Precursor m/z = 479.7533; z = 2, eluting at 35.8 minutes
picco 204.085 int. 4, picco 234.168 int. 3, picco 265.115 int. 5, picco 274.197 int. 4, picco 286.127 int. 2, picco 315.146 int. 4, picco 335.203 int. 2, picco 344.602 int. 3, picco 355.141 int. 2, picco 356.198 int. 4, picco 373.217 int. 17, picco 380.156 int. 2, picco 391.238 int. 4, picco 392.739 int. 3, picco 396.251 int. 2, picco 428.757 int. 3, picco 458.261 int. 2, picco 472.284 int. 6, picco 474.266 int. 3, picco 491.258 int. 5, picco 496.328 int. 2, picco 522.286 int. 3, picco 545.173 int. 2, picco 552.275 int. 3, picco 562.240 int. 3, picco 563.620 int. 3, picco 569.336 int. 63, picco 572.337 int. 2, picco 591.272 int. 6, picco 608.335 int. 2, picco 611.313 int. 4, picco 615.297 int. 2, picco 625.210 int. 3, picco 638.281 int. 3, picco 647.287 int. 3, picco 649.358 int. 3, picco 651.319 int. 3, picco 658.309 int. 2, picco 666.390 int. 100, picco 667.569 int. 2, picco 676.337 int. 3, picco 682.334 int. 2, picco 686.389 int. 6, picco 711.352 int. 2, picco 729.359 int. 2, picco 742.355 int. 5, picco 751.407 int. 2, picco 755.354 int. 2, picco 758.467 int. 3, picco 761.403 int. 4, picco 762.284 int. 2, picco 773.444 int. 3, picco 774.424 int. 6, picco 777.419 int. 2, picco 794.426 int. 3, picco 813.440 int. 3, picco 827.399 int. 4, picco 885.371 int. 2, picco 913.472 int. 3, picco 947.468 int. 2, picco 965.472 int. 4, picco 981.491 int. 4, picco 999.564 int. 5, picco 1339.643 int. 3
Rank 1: YEPPVPTR, secure
Intensity explained: 54%; Cleavages seen: 4 of 7; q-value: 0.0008; From protein: 26S proteasome regulatory subunit 4 (PSMC1, P62191); Position in protein: 25-32; Neutral mass: 957.492 Da
Annotation: 373.22: y3; 472.28: y4; 569.34: y5; 666.39: y6; 356.20: y3-NH3; 649.36: y6-NH3; 777.42: y7-H2O; 265.12: a2

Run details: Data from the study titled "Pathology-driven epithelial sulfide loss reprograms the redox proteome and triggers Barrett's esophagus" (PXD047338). Origin (species): Homo sapiens. The study examines protein persulfidation and total proteome changes in esophageal epithelium across healthy squamous, reflux-exposed (GERD) and metaplastic (Barrett's esophagus) tissue from patients. Experimental models altering hydrogen sulfide levels are also used. Sample details: material: esophageal biopsy. Protein cleavage by trypsin. Which instrument? timsTOF Pro 2.